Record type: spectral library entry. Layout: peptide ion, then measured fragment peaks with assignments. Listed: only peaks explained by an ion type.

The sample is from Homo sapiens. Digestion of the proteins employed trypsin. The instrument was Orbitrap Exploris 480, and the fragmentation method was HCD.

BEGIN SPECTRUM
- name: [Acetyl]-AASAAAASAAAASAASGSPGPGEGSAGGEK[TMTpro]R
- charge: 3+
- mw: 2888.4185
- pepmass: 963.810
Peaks
- {1733.88, 0.066} = y16+
- {1646.84, 0.064} = y15+
- {1589.82, 0.042} = y14+
- {1502.79, 0.337} = y13+
- {1405.74, 0.075} = y12+
- {1348.71, 0.130} = y11+
- {1251.66, 0.037} = y10+
- {1065.60, 0.154} = y8+
- {981.99, 0.062} = y19++
- {938.48, 0.064} = y18++
- {921.54, 0.040} = y6+
- {902.96, 0.072} = y17++
- {867.44, 0.090} = y16++
- {850.51, 0.065} = y5+
- {823.92, 0.078} = y15++
- {795.41, 0.069} = y14++
- {785.38, 0.125} = b10+
- {751.90, 0.550} = y13++
- {743.39, 0.069} = y13-NH3++
- {714.34, 0.039} = b9+
- {703.37, 0.069} = y12++
- {696.33, 0.220} = b9-H2O+
- {674.86, 0.104} = y11++
- {643.30, 0.071} = b8+
- {625.29, 0.143} = b8-H2O+
- {607.42, 0.104} = y2+
- {556.27, 0.324} = b7+
- {533.30, 0.047} = y8++
- {485.24, 0.691} = b6+
- {414.20, 1.000} = b5+
- {396.19, 0.041} = b5-H2O+
- {343.16, 0.518} = b4+
- {325.15, 0.609} = b4-H2O+
- {309.16, 0.043} = internal PGPG
- {305.21, 0.055} = whole tag
- {301.15, 0.141} = internal ASAA
- {272.12, 0.145} = b3+
- {254.11, 0.394} = b3-H2O+
- {230.11, 0.144} = internal ASA
- {214.12, 0.059} = internal AAA
- {212.10, 0.129} = internal GPG
- {185.09, 0.110} = b2+
- {175.12, 0.096} = y1+
- {159.08, 0.093} = internal AS
- {143.08, 0.054} = internal AA
- {141.07, 0.040} = internal AS-H2O
END SPECTRUM
Confidence: very high

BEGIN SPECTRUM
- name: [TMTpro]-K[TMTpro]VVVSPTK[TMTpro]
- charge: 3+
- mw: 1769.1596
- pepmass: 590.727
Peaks
- {1121.75, 0.106} = b5+
- {1034.71, 0.079} = b4+
- {1033.66, 0.128} = y7+
- {935.65, 0.177} = b3+
- {934.59, 0.164} = y6+
- {836.58, 0.186} = b2+
- {835.52, 0.339} = y5+
- {737.51, 0.230} = b1+
- {736.45, 0.815} = y4+
- {649.42, 1.000} = y3+
- {561.38, 0.207} = b5++
- {552.37, 0.252} = y2+
- {517.86, 0.226} = b4++
- {468.33, 0.511} = b3++
- {451.32, 0.517} = y1+
- {418.80, 0.430} = b2++
- {369.26, 0.372} = b1++
- {305.21, 0.376} = whole tag
END SPECTRUM
Confidence: very high